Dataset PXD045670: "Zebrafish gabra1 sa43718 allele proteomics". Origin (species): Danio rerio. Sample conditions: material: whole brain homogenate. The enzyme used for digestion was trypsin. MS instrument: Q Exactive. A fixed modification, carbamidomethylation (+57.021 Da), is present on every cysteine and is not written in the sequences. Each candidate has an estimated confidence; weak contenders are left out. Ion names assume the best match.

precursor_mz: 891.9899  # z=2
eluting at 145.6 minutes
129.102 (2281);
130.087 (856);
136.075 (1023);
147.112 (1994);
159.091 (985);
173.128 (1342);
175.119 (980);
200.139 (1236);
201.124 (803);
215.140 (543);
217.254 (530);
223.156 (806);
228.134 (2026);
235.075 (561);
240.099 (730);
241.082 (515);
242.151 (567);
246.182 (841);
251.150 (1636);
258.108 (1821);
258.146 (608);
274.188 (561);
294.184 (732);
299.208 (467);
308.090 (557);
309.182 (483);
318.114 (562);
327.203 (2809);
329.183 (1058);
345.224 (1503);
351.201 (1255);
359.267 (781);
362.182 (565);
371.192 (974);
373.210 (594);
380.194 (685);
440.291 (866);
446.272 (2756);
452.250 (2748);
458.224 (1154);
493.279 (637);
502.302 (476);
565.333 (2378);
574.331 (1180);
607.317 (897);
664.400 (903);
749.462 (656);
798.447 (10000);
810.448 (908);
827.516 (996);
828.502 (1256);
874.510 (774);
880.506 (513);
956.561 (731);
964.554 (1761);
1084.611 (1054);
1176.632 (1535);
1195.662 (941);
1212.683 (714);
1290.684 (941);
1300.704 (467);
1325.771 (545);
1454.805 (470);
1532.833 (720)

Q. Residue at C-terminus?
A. Lysine, K.

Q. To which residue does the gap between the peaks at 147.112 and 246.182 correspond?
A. The residue matching the gap of 99.070 is valine (V), residue mass 99.068.

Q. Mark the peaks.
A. 147.112 [y1 +K] | 246.182 [y2 +V] | 359.267 [y3 +L] | 828.502 [y7] | 956.561 [y8 +Q] | 1084.611 [y9 +Q] | 1212.683 [y10 +Q] | 1325.771 [y11 +L] | 1454.805 [y12 +E] | 201.124 [b2 +SI] | 329.183 [b3 +Q] | 458.224 [b4 +E] | 129.102 [y1-18] | 130.087 [y1-17] | 1195.662 [y10-17] | 173.128 [a2]

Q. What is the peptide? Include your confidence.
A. SIQELQQQNQNLLVK, 99%

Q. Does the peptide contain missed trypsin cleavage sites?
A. Zero missed sites.

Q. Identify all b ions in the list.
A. b2, b3 and b4.